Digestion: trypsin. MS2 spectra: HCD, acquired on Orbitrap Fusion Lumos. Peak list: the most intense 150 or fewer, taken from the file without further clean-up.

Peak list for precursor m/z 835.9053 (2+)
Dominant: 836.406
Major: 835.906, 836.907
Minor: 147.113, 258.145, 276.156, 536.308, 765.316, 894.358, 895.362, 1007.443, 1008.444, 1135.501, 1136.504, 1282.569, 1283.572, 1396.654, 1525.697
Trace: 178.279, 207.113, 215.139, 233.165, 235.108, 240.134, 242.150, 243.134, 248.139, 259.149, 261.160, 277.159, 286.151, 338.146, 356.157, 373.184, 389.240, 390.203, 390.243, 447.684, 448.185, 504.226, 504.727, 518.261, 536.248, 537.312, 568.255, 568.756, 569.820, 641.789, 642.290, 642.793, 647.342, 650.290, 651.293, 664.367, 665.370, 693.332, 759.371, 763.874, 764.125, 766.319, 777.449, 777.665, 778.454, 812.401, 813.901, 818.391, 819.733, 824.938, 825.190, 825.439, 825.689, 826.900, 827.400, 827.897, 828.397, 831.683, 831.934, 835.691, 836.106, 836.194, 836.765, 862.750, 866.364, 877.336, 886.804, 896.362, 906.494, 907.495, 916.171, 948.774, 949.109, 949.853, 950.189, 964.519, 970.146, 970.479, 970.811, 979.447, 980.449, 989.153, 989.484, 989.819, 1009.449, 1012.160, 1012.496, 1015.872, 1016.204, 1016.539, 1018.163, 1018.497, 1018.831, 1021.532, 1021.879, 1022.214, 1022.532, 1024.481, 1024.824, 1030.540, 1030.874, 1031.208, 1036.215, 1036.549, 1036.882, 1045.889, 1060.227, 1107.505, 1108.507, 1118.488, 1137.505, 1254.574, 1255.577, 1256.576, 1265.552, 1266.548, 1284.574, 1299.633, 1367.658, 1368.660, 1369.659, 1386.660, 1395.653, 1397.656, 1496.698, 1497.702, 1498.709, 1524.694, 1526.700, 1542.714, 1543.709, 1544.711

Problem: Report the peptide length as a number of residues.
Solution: The peptide is 13 residues long.

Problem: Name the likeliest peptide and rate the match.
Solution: (ac)-SRSYNDELQFLEK
Match confidence: very strong

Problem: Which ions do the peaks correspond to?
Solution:
y1 147.113
y2 276.156
y3 389.240
y4 536.308
y5 664.367
y6 777.449
y7 906.494
y11 2+ 693.332
b2 286.151
b3 373.184
b4 536.248
b5 650.290
b6 765.316
b7 894.358
b7 2+ 447.684
b8 1007.443
b8 2+ 504.226
b9 1135.501
b9 2+ 568.255
b10 1282.569
b10 2+ 641.789
b11 1395.653
b12 1524.694
y2-H2O 258.145
y5-NH3 647.342
y11-H2O 1367.658
b3-NH3 356.157
b7-NH3 877.336
b10-NH3 1265.552
a7 866.364
a8 979.447
a9 1107.505
a10 1254.574
a12 1496.698
parent-H2O 2+ 826.900
parent-NH3 2+ 827.400
parent 2+ 835.906
internal-EL-CO 215.139
internal-FL-CO 233.165
internal-LQ 242.150
internal-EL 243.134
internal-FL 261.160
internal-FLE 390.203
internal-ELQF 518.261
y2-H2O iso1 259.149
y2 iso1 277.159
y3 iso1 390.243
b7 2+ iso1 448.185
b8 2+ iso1 504.727
y4 iso1 537.312
b9 2+ iso1 568.756
b10 2+ iso1 642.290
b10 2+ iso2 642.793
b5 iso1 651.293
y5 iso1 665.370
b6 iso1 766.319
y6 iso1 778.454
parent-NH3 2+ iso1 827.897
parent-NH3 2+ iso2 828.397
b7 iso1 895.362
b7 iso2 896.362
y7 iso1 907.495
a8 iso1 980.449
b8 iso1 1008.444
b8 iso2 1009.449
a9 iso1 1108.507
b9 iso1 1136.504
b9 iso2 1137.505
a10 iso1 1255.577
a10 iso2 1256.576
b10-NH3 iso1 1266.548

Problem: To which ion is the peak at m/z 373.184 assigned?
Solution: The ion at m/z 373.184 is b3, corresponding to the first 3 residues (SRS), charge 1+.

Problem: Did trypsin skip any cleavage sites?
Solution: The number of missed sites is 1: after R2.

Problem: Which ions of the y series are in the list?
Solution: y1, y2, y3, y4, y5, y6, y7 and y11.

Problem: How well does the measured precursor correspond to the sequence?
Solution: The theoretical value, m/z 835.9047, yields a relative error of +0.8 ppm.